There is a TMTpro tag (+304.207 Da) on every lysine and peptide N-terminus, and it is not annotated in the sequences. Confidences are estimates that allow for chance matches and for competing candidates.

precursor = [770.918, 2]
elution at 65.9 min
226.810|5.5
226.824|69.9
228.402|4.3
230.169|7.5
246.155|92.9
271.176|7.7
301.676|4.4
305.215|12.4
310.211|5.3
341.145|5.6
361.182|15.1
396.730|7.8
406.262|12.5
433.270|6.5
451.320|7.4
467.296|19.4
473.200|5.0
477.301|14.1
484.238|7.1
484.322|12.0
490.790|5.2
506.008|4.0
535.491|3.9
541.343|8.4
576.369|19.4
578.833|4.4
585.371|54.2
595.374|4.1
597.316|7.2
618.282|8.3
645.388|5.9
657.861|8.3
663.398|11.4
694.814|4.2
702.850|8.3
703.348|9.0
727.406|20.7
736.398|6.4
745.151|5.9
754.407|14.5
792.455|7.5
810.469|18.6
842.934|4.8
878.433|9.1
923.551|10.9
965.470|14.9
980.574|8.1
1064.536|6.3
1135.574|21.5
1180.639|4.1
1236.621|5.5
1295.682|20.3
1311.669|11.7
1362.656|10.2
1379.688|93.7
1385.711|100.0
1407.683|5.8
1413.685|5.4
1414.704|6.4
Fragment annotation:
mz,ion
246.155,y2
361.182,y3
618.282,y6
878.433,y8
965.470,y9
1064.536,y10
1135.574,y11
406.262,b1
477.301,b2
576.369,b3
663.398,b4
810.469,b5
923.551,b6
980.574,b7
1295.682,b10
473.200,y4-NH3
645.388,b4-H2O
792.455,b5-H2O
305.215,cleaved tag
Possible sequences:
  TAVSFLGAEDAR	very strong, 99%
Modifications: only the fixed ones
Chemical formula: C61[13C]7H110N16[15N]2O22
Calculated mass: 1539.8218 Da
Taxon: Bdellovibrio bacteriovorus

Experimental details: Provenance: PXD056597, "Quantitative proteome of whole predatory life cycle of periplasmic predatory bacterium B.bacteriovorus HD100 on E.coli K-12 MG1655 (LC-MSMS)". The sample originates from Bdellovibrio bacteriovorus HD100. Conditions of this sample: strain: HD100 and K-12 MG1655; material: cell pellet; genotype: wild type; medium: Ca/HEPES buffer. Digestion: trypsin. The peptides were measured on Orbitrap Fusion Lumos.